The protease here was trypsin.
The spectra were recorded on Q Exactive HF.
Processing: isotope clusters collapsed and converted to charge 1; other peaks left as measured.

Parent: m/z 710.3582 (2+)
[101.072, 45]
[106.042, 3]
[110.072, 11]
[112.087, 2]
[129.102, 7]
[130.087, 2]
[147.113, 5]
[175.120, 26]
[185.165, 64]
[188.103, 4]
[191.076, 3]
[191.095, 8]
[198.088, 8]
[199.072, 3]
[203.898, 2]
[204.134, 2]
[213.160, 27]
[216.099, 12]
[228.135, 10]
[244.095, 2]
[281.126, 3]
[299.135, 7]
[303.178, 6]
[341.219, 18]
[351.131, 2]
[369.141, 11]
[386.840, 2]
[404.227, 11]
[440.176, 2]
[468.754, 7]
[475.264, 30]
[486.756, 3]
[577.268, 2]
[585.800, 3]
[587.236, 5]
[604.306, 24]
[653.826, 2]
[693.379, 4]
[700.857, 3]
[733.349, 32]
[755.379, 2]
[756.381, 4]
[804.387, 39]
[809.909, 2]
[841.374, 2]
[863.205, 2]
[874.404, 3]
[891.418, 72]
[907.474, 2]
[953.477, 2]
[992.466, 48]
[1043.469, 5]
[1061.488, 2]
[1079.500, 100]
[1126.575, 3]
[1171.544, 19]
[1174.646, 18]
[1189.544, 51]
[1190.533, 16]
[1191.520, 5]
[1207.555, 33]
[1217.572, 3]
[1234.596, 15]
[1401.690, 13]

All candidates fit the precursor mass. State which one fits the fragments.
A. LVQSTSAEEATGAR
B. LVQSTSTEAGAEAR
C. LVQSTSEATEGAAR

A fits best. Looking at matched b and y ions, we get 13 for A, 9 for B and 10 for C.

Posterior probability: 99%
Assigned peaks: {"101.072": "imm(Q)", "112.087": "imm(R-NH3)", "175.120": "y1+", "185.165": "a2+", "188.103": "internal QS-CO", "198.088": "internal QS-H2O", "213.160": "b2+", "216.099": "internal QS", "228.135": "internal VQ", "303.178": "y3+", "341.219": "b3+", "404.227": "y4+", "475.264": "y5+", "604.306": "y6+", "733.349": "y7+", "804.387": "y8+", "891.418": "y9+", "992.466": "y10+", "1061.488": "y11-H2O+", "1079.500": "y11+", "1189.544": "y12-H2O+", "1190.533": "y12-NH3+", "1207.555": "y12+"}